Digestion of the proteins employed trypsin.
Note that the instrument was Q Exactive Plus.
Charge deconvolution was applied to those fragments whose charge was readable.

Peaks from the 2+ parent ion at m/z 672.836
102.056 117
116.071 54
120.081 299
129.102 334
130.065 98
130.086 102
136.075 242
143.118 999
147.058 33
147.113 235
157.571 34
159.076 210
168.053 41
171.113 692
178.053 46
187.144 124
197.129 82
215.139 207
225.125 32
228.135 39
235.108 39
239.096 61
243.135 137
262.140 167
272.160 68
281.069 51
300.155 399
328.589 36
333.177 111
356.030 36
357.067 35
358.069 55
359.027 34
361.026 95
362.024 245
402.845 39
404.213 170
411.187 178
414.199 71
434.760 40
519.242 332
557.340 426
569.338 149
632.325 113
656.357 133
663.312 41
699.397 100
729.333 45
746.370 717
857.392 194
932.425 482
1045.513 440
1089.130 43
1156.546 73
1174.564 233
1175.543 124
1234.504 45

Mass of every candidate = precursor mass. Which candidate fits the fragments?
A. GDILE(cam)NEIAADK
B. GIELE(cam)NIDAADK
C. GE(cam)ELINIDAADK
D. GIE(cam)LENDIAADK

B, namely GIELE(cam)NIDAADK. The number of matched b and y ions is 4 for A, 12 for B, 7 for C and 8 for D.

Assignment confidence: 0.90
Fragment annotation: 143.118 -> a2 | 746.370 -> y7 | 171.113 -> b2 | 932.425 -> y8 | 1045.513 -> y9 | 300.155 -> b3 | 129.102 -> y1-H2O | 519.242 -> y5 | 147.113 -> y1 | 1174.564 -> y10 | 215.139 -> int. IE-CO | 404.213 -> y4 | 262.140 -> y2 | 243.135 -> int. IE | 102.056 -> imm(E) | 632.325 -> y6 | 333.177 -> y3 | 130.086 -> y1-NH3 | 1156.546 -> y10-H2O | 414.199 -> int. LE(cam)N | 272.160 -> a3 | 729.333 -> y7-NH3 | 228.135 -> int. NI | 225.125 -> int. IE-H2O